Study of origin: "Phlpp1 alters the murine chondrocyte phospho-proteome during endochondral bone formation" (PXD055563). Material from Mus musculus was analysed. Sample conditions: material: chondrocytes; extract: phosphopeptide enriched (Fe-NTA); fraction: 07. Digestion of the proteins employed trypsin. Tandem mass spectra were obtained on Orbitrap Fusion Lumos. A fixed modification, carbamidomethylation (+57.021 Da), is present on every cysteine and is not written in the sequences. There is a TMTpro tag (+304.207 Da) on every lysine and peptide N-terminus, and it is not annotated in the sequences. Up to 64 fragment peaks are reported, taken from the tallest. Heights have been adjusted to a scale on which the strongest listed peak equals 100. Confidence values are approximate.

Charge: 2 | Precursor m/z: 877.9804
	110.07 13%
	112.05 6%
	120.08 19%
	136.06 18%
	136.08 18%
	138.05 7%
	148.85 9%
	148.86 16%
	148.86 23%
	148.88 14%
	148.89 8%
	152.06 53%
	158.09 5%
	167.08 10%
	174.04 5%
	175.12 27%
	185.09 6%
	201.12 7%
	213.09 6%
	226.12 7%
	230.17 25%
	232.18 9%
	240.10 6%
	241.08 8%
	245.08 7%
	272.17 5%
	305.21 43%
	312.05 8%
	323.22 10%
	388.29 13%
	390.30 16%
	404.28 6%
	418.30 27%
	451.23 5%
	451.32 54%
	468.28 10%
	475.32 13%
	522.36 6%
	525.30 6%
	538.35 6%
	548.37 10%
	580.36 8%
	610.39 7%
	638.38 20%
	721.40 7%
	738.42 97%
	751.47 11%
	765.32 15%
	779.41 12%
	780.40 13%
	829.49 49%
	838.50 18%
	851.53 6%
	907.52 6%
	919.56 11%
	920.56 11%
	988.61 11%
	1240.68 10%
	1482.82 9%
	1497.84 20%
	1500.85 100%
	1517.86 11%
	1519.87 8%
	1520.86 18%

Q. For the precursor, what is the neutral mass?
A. 1753.946 Da, which is the difference m/z − 1.00728 multiplied by 2.

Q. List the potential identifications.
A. LGYLVS(+79.97)PPQQIR 99%

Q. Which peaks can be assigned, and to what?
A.
- imm(Y), 136.08
- y(1)-17, 158.09
- y(1), 175.12
- tag ion, 305.21
- a(1), 390.30
- b(1), 418.30
- int PPQQ, 451.23
- b(2), 475.32
- a(3), 610.39
- b(3), 638.38
- y(6)-17, 721.40
- y(6), 738.42
- b(4), 751.47
- b(6)-98, 919.56
- b(6)-98 13C, 920.56